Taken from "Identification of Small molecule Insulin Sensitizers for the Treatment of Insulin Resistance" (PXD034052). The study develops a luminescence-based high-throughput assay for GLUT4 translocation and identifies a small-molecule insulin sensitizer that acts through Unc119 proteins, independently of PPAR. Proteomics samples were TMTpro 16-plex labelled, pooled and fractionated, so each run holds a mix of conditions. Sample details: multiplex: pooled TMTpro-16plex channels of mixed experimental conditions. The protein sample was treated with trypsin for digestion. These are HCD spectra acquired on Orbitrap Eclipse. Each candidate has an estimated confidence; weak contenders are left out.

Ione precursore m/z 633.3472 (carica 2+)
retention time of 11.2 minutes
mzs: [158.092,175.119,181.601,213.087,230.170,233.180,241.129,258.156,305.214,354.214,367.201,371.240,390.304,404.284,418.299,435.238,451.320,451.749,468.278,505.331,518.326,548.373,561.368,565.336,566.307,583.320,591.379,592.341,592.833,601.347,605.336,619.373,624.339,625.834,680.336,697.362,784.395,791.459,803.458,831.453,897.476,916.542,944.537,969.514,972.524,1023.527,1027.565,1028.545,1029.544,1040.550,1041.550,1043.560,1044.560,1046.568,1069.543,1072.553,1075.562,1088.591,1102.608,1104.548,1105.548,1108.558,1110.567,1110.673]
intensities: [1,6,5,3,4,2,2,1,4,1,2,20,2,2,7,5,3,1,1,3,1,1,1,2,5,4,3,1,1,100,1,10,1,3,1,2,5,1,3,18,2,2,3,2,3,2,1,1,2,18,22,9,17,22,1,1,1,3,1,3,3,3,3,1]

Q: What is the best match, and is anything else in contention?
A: [TMTpro]-LSNPDLM[Oxidation]R
Certainty: near certain, 99%
Could also be: none in contention

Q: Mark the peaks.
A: y1-NH3 at 158.09, y1 at 175.12, y2-CH4SO at 258.16, tag ion at 305.21, y3-CH4SO at 371.24, a1 at 390.30, b1 at 418.30, y3 at 435.24, b2 at 505.33, y5-CH4SO at 583.32, a3 at 591.38, prec-CH4SO²⁺ at 601.35, b3 at 619.37, prec-H2O²⁺ at 624.34, y6-CH4SO at 697.36, y7-CH4SO at 784.40, a5 at 803.46, b5 at 831.45, a6 at 916.54, b6 at 944.54

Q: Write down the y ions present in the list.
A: y1 and y3.